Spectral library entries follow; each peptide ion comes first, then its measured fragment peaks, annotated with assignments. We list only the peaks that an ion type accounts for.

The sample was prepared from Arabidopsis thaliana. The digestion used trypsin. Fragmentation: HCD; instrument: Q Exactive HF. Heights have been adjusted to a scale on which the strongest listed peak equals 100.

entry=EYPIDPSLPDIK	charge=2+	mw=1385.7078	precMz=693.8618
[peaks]
102.056;4 = a1
129.102;28 = y1-H2O
130.087;7 = y1-NH3
136.076;17 = immonium Y
147.113;17 = y1
183.149;66 = internal-PI-CO
201.124;5 = internal-SL
211.144;33 = internal-PI
213.088;2 = internal-DP
229.119;7 = internal-ID
242.186;2 = y2-H2O
260.197;41 = y2
265.118;60 = a2
275.102;6 = b2-H2O
293.113;16 = b2
298.177;3 = internal-PSL
326.171;96 = internal-PID
372.156;9 = b3-H2O
472.277;47 = y4
510.257;7 = internal-PIDPS
547.808;75 = y10++
585.365;3 = y5
623.343;12 = internal-PIDPSL
672.394;3 = y6
769.445;100 = y7
884.470;63 = y8
997.553;12 = y9
1094.608;32 = y10
Conf.: 0.99